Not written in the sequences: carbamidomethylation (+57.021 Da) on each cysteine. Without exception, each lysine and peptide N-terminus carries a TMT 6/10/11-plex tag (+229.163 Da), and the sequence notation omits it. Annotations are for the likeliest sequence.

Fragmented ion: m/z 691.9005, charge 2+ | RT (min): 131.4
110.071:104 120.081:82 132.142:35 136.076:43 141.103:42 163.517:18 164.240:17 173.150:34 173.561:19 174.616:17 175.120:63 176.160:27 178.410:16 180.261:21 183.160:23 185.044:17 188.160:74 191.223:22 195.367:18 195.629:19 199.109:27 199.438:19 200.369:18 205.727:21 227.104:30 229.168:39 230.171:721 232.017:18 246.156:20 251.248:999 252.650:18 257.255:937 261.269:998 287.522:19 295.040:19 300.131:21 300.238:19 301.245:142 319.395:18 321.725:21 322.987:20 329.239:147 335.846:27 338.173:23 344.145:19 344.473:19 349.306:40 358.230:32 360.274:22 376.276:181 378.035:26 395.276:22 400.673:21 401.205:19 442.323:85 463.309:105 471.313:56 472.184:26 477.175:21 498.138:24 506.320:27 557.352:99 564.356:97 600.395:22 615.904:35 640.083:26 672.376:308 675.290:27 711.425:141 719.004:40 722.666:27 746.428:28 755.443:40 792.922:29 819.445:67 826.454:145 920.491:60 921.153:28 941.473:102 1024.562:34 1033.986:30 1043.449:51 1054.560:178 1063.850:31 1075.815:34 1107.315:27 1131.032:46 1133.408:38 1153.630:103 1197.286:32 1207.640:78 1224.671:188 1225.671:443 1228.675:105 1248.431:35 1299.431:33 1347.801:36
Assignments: 376.276 -> y1 +K; 463.309 -> y2 +S; 564.356 -> y3 +T; 711.425 -> y4 +F; 826.454 -> y5 +D; 941.473 -> y6 +D; 1054.560 -> y7 +L; 329.239 -> b1 +V; 442.323 -> b2 +L; 557.352 -> b3 +D; 672.376 -> b4 +D; 819.445 -> b5 +F; 920.491 -> b6 +T; 301.245 -> a1; 344.145 -> int. LDD; 120.081 -> immonium F; 230.171 -> intact tag
Possible peptides:
- VLDDFTSK 99%
Modified residues: only the fixed ones
Elemental formula: C57[13C]8H105N11[15N]2O19
Calculated monoisotopic mass: 1381.7859 Da
Error: +0.4 ppm
Share of listed intensity explained: 31%
From protein: Synaptobrevin homolog YKT6 (MGAL_10B088148, A0A8B6HCS6)
Organism: Mytilus galloprovincialis

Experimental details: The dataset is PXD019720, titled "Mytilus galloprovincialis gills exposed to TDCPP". Sample source (organism): Mytilus galloprovincialis. Sample conditions: run type: fraction series; material: gills; mixed conditions: control, solvent control (acetone) and TDCPP 10 µg/L at 7 and 28 days; extract: high pH reversed-phase peptide fraction; fraction: fraction 4. Cleavage enzyme: trypsin. Instrument | LTQ Orbitrap Elite.